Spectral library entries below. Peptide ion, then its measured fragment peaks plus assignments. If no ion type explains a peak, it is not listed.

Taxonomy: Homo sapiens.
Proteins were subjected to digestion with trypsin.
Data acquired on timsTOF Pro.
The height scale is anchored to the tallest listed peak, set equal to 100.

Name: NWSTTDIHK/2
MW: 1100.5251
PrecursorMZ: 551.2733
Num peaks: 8
273.134 27 a2+
284.103 7 b2-NH3+
284.174 8 y2+
613.331 13 y5+
714.376 27 y6+
783.398 11 y7-H2O+
801.412 100 y7+
970.473 8 y8-NH3+
Conf.: 99%